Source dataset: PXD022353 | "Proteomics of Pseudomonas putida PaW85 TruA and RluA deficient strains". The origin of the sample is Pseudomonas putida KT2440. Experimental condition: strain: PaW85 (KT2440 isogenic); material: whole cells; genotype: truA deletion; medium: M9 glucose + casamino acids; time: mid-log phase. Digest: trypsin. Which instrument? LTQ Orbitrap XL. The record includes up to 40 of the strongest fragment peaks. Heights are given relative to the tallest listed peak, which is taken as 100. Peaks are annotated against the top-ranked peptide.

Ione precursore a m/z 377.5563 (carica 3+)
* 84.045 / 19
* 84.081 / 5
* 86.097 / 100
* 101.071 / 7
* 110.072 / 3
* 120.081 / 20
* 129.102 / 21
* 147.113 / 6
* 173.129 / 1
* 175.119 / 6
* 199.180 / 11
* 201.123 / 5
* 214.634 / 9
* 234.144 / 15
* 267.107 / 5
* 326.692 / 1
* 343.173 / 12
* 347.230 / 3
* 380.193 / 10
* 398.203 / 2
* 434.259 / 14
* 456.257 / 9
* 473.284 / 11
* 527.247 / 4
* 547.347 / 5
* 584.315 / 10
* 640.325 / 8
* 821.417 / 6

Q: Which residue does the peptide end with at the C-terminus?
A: Lysine, written K.

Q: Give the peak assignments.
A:
y(1): 147.113
y(2): 234.144
y(3): 347.230
y(4): 434.259
y(5): 547.347
b(3): 343.173
b(4): 456.257
b(5): 584.315
y(1)-H2O: 129.102
internal LS-CO: 173.129
internal LS: 201.123
immonium Q-NH3: 84.045
immonium K-NH3: 84.081
immonium L/I: 86.097
immonium Q: 101.071

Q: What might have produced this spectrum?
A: ARDLQLSLSK
Posterior probability: 99%

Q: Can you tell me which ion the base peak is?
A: The ion immonium L/I accounts for m/z 86.097: the immonium ion of leucine or isoleucine.

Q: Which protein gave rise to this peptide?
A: ferredoxin--NADP(+) reductase (fpr-II, Q88E22), residues 238 to 247.